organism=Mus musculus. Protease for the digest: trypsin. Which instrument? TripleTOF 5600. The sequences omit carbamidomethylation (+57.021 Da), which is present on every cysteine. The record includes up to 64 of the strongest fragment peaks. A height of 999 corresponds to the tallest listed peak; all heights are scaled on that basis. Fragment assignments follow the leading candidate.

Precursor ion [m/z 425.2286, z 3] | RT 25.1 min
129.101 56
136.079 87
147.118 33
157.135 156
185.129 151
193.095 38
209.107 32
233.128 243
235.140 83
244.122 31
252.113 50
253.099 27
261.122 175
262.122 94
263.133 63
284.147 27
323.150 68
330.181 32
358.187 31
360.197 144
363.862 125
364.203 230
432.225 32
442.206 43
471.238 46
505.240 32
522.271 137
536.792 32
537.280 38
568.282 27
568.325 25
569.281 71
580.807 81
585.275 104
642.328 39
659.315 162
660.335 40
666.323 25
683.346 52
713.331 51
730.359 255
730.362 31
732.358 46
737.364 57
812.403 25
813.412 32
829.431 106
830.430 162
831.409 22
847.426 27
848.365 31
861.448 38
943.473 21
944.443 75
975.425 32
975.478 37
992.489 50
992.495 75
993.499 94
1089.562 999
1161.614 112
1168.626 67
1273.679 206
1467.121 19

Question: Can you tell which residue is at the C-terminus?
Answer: That is lysine (K).

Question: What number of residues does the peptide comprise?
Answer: 11 residues.

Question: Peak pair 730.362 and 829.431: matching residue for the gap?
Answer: Gap: 99.069 | Match: valine (V) | Residue mass: 99.068

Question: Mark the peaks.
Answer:
y4: 522.271
y5: 659.315
y6: 730.362
y7: 829.431
y8: 992.495
y9: 1089.562
y10^2: 580.807
b2: 185.129
y4-NH3: 505.240
y6-NH3: 713.331
y7-NH3: 812.403
y8-NH3: 975.478
a2: 157.135
p: 1273.679
internal YVAH: 471.238
y8 isotope: 993.499

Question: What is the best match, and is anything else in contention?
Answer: IAPYVAHNFNK
Match probability: 99%

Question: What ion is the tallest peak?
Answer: Assignment for m/z 1089.562: y9, i.e. the last 9 residues (PYVAHNFNK), charge 1+.

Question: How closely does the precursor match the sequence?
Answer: The theoretical m/z is 425.2278, which gives an error of +1.9 ppm.

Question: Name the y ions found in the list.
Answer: y4, y5, y6, y7, y8, y9 and y10.

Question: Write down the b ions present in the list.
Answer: b2.